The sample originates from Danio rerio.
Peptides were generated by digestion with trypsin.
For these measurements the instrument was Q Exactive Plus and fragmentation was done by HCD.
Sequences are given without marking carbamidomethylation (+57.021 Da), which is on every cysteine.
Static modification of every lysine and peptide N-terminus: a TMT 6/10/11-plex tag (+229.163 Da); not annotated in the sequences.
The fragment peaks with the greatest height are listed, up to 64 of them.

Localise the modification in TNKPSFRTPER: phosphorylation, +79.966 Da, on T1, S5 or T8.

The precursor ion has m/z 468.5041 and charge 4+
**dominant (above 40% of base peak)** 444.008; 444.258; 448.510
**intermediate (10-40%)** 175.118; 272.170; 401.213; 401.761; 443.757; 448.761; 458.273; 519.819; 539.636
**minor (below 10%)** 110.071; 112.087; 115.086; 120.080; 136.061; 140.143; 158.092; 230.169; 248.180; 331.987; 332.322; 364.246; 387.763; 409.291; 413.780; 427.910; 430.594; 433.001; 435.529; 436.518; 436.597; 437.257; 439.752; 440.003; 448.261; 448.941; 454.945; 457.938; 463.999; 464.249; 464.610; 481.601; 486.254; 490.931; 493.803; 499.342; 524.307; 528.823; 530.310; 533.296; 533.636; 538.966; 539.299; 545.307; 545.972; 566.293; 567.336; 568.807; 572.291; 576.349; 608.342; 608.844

Checked against b7^3+ at 430.594, b5^2+ at 493.803 and b6^2+ at 567.336: T8 fits, no fit for S5. b3^2+ at 401.761, b7^3+ at 430.594 and b5^2+ at 493.803 can be explained by T8 but not by T1. site: T8 | peptide: TNKPSFRT(ph)PER.

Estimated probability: 0.90
Other possibilities: TNKPS(ph)FRTPER	0.05
What each peak is (top candidate):
112.087: imm R-17
120.080: imm F
158.092: y1-17
175.118: y1
230.169: tag ion
401.213: y3
401.761: b3^2+
430.594: b7^3+
444.008: p-98^4+
444.258: p-98^4+ isotope
463.999: p-18^4+
464.249: p-17^4+
486.254: y8-98^2+
490.931: b8^3+
493.803: b5^2+
566.293: b10^3+
567.336: b6^2+